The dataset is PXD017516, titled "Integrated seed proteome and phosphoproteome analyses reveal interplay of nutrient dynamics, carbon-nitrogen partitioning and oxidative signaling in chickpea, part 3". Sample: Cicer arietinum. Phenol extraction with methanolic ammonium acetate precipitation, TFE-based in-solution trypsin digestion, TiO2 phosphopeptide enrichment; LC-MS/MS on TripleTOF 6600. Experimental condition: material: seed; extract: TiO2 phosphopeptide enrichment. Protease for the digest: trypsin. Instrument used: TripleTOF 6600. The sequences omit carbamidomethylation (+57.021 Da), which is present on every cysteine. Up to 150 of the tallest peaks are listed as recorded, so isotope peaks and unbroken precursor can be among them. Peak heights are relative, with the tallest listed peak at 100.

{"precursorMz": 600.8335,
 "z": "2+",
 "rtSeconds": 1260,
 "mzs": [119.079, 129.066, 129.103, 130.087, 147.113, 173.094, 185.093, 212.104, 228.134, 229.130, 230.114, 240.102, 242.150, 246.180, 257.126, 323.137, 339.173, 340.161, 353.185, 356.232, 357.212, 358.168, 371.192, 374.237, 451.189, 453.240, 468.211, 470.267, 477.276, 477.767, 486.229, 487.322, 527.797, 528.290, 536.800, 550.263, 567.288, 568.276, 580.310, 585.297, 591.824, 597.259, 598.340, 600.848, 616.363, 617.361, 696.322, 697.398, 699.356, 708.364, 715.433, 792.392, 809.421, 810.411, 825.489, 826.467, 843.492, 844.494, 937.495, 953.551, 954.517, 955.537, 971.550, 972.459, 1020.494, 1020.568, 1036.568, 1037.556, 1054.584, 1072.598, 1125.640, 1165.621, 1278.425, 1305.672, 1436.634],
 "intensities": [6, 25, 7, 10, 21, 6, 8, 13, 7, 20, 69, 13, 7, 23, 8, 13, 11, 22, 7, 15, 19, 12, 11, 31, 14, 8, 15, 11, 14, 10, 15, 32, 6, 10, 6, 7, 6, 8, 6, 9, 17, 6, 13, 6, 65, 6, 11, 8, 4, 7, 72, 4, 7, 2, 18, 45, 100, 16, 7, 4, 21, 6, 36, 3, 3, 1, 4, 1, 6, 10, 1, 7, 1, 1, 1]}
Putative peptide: GATQQVEIQVK, very strong
Mass error: +1.2 ppm; Bond coverage: 9 of 10; Residues the ladder does not order: G1-A2
Ion assignments: 147.11 [y1], 246.18 [y2], 374.24 [y3], 487.32 [y4], 616.36 [y5], 715.43 [y6], 843.49 [y7], 971.55 [y8], 1072.60 [y9], 536.80 [y9^2], 129.07 [b2], 230.11 [b3], 358.17 [b4], 486.23 [b5], 585.30 [b6], 129.10 [y1-H2O], 130.09 [y1-NH3], 357.21 [y3-NH3], 825.49 [y7-H2O], 826.47 [y7-NH3], 953.55 [y8-H2O], 954.52 [y8-NH3], 477.28 [y8-H2O^2], 477.77 [y8-NH3^2], 1054.58 [y9-H2O], 527.80 [y9-H2O^2], 528.29 [y9-NH3^2], 212.10 [b3-H2O], 340.16 [b4-H2O], 468.21 [b5-H2O], 567.29 [b6-H2O], 568.28 [b6-NH3], 696.32 [b7-H2O], 809.42 [b8-H2O], 591.82 [precursor-H2O^2], 228.13 [internal QV], 229.13 [internal QQ-CO], 242.15 [internal IQ], 257.13 [internal QQ], 371.19 [internal EIQ], 617.36 [y5 13C], 844.49 [y7 13C]